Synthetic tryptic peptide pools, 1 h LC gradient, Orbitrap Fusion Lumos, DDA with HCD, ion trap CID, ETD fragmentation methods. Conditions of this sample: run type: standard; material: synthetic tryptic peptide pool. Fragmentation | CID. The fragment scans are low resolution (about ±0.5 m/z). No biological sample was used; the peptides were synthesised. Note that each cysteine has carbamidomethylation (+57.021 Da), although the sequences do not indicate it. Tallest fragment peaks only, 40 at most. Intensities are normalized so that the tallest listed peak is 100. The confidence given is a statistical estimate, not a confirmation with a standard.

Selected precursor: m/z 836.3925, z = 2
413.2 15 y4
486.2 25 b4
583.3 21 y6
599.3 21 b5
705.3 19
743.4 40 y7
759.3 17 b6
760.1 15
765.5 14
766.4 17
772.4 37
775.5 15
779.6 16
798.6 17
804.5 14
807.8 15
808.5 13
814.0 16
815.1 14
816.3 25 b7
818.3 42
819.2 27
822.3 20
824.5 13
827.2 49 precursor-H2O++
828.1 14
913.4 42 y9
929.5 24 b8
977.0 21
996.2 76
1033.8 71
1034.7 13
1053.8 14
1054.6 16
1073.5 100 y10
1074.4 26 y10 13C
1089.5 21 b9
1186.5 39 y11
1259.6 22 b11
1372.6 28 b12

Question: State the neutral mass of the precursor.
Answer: Multiplying (m/z − 1.00728) by 2 gives a neutral mass of 1670.770 Da.

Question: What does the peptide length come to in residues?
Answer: It has 15 residues.

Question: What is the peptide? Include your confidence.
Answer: DQELICGLCGLLGSH
Confidence: high

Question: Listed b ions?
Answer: b4, b5, b6, b7, b8, b9, b11 and b12.

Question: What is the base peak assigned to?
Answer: m/z 1073.5, ion y10, the last 10 residues (CGLCGLLGSH), charge 1+.

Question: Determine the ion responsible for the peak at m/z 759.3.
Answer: Ion: b6. m/z: 759.3. Corresponds to the first 6 residues (DQELIC), charge 1+.